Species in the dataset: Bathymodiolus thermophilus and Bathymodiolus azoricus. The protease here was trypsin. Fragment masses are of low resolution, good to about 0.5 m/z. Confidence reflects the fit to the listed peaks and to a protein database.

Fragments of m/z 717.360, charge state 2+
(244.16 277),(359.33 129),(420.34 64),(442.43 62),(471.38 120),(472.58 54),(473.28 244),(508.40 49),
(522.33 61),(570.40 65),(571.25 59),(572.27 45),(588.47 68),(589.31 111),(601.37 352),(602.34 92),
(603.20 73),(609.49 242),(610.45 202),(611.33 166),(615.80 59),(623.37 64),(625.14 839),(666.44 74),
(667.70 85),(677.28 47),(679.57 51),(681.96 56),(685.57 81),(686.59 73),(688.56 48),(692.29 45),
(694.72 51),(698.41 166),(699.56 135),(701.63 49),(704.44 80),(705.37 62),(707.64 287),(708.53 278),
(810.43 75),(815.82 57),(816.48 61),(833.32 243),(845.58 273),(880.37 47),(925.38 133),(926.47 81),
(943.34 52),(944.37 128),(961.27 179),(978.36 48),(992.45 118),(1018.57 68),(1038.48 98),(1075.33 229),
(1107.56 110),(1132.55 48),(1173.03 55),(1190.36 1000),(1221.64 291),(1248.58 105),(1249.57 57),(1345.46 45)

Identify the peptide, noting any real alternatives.
VINDFMIQGGDPK - 95%

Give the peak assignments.
y2	244.16
y3	359.33
b4	442.43
y5	473.28
b5	589.31
y6	601.37
y6 iso1	602.34
y12^2	667.70
a6	692.29
b7-17	816.48
b7	833.32
y8	845.58
b8-18	943.34
b8-17	944.37
b8	961.27
y9	992.45
b9	1018.57
b10	1075.33
y10	1107.56
b11	1190.36
y11	1221.64

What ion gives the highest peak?
The peak at m/z 1190.36 belongs to b11, i.e. the first 11 residues (VINDFMIQGGD), charge 1+.

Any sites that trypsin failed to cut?
No, none.

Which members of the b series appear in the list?
b4, b5, b7, b8, b9, b10 and b11.

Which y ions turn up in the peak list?
y2, y3, y5, y6, y8, y9, y10, y11 and y12.